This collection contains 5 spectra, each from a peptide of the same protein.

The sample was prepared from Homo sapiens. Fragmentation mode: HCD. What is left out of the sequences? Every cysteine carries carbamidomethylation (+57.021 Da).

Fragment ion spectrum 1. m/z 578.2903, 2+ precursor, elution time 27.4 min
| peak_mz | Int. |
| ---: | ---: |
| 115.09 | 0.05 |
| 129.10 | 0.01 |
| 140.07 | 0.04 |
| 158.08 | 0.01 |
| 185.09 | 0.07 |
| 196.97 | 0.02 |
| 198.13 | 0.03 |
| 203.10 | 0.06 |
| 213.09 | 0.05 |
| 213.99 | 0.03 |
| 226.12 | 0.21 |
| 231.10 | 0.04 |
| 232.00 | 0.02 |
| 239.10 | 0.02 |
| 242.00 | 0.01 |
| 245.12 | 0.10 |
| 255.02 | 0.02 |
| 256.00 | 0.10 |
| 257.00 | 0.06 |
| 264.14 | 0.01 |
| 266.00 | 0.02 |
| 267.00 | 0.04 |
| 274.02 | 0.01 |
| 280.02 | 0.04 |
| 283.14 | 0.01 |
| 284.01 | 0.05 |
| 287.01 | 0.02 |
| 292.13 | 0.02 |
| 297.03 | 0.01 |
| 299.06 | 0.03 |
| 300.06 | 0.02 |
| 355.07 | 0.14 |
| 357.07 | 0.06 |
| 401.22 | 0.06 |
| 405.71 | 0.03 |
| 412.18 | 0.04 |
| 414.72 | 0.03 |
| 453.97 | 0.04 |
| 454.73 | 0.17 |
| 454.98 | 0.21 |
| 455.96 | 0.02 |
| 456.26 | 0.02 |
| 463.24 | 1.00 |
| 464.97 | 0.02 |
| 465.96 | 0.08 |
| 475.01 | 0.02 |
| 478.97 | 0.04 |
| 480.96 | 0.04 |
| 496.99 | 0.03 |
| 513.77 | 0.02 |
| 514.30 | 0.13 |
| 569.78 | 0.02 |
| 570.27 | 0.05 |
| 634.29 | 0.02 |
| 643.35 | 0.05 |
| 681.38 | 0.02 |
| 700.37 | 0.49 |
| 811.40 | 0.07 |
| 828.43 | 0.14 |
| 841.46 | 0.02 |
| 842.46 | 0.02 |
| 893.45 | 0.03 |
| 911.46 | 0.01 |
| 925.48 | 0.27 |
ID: ETPQGELRPE
ID confidence: 99%
Peak identities: PQ-CO internal 198.13 | a2 203.10 | b2-H2O 213.09 | PQ internal 226.12 | b2 231.10 | y2 245.12 | PQG internal 283.14 | y3 401.22 | y7-H2O^2 405.71 | PQGE internal 412.18 | y7^2 414.72 | y8-NH3^2 454.73 | GELR internal 456.26 | y8^2 463.24 | y9^2 513.77 | y4 514.30 | precursor-NH3^2 569.78 | y5 643.35 | PQGELR internal 681.38 | y6 700.37 | y7-NH3 811.40 | y7 828.43 | b8-H2O 893.45 | b8 911.46 | y8 925.48

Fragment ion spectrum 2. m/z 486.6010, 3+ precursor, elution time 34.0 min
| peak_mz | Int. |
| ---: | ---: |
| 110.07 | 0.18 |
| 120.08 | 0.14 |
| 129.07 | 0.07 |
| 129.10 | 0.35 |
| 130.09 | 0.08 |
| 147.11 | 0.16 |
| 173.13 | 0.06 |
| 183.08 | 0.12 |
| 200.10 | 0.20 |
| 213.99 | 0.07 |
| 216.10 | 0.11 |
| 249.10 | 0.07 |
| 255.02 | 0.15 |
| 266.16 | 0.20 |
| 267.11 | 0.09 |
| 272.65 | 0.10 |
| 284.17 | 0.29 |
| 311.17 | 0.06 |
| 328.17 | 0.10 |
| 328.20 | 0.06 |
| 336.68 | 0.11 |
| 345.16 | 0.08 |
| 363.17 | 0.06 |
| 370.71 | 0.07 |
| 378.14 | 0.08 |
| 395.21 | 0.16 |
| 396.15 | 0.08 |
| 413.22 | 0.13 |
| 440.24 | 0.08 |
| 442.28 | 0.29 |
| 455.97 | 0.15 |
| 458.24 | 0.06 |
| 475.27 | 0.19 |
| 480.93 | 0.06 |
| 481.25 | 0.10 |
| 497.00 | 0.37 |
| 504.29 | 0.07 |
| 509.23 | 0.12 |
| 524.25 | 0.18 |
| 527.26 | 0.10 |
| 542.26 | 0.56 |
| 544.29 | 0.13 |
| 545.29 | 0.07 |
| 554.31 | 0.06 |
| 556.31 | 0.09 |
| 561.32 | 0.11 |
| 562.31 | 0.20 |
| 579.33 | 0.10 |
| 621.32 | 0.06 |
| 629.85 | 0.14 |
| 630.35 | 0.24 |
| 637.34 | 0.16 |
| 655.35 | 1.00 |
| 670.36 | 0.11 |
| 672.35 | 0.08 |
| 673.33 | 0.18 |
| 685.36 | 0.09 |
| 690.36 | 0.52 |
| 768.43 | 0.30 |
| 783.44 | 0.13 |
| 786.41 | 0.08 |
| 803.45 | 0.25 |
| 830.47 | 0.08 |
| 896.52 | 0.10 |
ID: KAQFSQILEEHK
ID confidence: 99%
Peak identities: Imm-H 110.07 | Imm-F 120.08 | y1-H2O 129.10 | y1-NH3 130.09 | y1 147.11 | AQ internal 200.10 | SQ internal 216.10 | EH-H2O internal 249.10 | y2-H2O 266.16 | EH internal 267.11 | b5-H2O^2 272.65 | y2 284.17 | b3-NH3 311.17 | b3 328.20 | b6-H2O^2 336.68 | QFS-H2O internal 345.16 | QFS internal 363.17 | EEH-H2O internal 378.14 | y3-H2O 395.21 | EEH internal 396.15 | y3 413.22 | y7-NH3^2 440.24 | b4-NH3 458.24 | b4 475.27 | precursor-NH3^3 480.93 | y4-H2O 524.25 | y4 542.26 | b5-H2O 544.29 | b5 562.31 | y10-NH3^2 621.32 | y5-H2O 637.34 | y5 655.35 | b6-H2O 672.35 | b6-NH3 673.33 | b6 690.36 | y6 768.43 | b7-NH3 786.41 | b7 803.45

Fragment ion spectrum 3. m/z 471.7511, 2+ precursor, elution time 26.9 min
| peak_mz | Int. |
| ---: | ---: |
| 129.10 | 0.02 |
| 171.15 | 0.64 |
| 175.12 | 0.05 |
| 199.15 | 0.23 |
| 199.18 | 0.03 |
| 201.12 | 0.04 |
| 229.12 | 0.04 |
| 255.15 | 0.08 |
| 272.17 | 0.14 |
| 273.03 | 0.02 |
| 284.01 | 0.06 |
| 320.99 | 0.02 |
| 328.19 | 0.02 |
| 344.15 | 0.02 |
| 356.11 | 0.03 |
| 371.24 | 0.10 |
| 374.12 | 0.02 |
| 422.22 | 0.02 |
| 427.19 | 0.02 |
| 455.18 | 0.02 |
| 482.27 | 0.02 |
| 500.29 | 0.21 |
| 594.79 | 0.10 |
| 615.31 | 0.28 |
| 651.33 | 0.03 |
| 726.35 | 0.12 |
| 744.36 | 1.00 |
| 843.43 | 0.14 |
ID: VVEDEVPR
ID confidence: 99%
Peak identities: a2 171.15 | y1 175.12 | b2 199.15 | VE-CO internal 201.12 | VE internal 229.12 | y2-NH3 255.15 | y2 272.17 | b3 328.19 | VED internal 344.15 | EDE-H2O internal 356.11 | y3 371.24 | EDE internal 374.12 | y7^2 422.22 | y4-H2O 482.27 | y4 500.29 | y5 615.31 | y6-H2O 726.35 | y6 744.36 | y7 843.43

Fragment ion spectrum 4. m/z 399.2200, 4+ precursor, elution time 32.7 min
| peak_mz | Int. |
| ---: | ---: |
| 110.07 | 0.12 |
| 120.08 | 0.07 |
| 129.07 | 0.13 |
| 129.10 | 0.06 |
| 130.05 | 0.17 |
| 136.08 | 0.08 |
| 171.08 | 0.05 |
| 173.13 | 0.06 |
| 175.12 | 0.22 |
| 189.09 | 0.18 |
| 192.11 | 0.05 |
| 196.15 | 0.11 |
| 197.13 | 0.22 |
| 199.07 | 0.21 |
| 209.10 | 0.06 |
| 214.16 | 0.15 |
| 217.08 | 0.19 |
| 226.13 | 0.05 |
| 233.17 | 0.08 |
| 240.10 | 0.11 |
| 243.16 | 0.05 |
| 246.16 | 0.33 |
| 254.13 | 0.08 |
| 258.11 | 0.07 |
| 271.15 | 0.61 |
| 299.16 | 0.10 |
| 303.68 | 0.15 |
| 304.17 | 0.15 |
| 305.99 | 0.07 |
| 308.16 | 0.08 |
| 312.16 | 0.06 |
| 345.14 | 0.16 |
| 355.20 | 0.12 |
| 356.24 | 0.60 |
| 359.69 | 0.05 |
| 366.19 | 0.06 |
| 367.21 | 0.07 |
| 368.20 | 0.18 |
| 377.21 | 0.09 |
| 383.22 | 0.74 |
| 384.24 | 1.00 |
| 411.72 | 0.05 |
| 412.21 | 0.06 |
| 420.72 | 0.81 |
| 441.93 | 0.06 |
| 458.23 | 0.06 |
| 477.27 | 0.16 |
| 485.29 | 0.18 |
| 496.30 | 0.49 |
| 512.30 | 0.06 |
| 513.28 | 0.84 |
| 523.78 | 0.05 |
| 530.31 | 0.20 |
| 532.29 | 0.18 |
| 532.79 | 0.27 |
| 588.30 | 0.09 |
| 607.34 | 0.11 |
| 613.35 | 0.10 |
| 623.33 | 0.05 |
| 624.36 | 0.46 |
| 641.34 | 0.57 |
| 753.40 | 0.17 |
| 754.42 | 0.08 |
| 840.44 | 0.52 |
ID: RNLEQISEQIHAR
ID confidence: 99%
Peak identities: Imm-H 110.07 | y1 175.12 | SE-CO internal 189.09 | y3^2 192.11 | SE-H2O internal 199.07 | HA internal 209.10 | SE internal 217.08 | EQ-H2O internal 240.10 | a2 243.16 | y2 246.16 | b2-NH3 254.13 | EQ internal 258.11 | b2 271.15 | y5-NH3^2 304.17 | SEQ internal 345.14 | a3 356.24 | y3-NH3 366.19 | b3-NH3 367.21 | y6-H2O^2 368.20 | y6^2 377.21 | y3 383.22 | b3 384.24 | y7-H2O^2 411.72 | y7^2 420.72 | EQIS internal 458.23 | y8^2 477.27 | a4 485.29 | y4 496.30 | b4 513.28 | y9-H2O^2 532.29 | y9-NH3^2 532.79 | y5-NH3 607.34 | a5 613.35 | b5-H2O 623.33 | y5 624.36 | b5 641.34 | y6 753.40 | y7 840.44

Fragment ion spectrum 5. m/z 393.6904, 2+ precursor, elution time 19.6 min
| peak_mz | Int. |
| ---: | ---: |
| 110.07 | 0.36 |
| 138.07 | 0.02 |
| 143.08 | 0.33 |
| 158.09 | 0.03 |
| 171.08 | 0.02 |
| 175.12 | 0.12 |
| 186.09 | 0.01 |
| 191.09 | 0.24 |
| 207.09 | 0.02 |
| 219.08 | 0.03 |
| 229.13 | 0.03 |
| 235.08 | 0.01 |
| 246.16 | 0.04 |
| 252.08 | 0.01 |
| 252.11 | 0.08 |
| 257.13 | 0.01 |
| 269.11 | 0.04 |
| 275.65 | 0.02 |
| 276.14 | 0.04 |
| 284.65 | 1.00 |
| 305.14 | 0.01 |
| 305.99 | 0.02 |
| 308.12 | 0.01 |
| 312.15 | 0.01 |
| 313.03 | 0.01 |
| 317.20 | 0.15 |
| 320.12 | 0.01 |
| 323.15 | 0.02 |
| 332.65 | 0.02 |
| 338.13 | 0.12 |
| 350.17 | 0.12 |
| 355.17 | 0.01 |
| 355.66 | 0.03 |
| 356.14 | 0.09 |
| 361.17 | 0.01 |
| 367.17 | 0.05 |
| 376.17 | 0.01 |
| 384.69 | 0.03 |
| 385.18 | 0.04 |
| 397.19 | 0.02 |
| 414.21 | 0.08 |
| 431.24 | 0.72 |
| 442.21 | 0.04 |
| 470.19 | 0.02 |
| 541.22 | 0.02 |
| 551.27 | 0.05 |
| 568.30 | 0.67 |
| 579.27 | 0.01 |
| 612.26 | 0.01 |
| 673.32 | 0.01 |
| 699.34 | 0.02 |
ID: SMHNAAR
ID confidence: 99%
Peak identities: Imm-H 110.07 | AA internal 143.08 | y1-NH3 158.09 | y1 175.12 | NA internal 186.09 | a2 191.09 | b2 219.08 | y2-NH3 229.13 | y2 246.16 | HN internal 252.11 | NAA internal 257.13 | MH internal 269.11 | y5-NH3^2 276.14 | y5^2 284.65 | y3 317.20 | HNA internal 323.15 | b3-H2O 338.13 | y6^2 350.17 | b3 356.14 | precursor-H2O^2 384.69 | precursor-NH3^2 385.18 | y4-NH3 414.21 | y4 431.24 | b4 470.19 | b5 541.22 | y5-NH3 551.27 | y5 568.30 | b6 612.26 | y6 699.34

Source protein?
SH3 domain-binding protein 5-like (SH3BP5L, Q7L8J4).

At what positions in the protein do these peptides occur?
ETPQGELRPE (12-21), VVEDEVPR (22-29), SMHNAAR (142-148), KAQFSQILEEHK (229-240), RNLEQISEQIHAR (262-274).

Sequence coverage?
Residue count: 50 covered of 393 total (13%).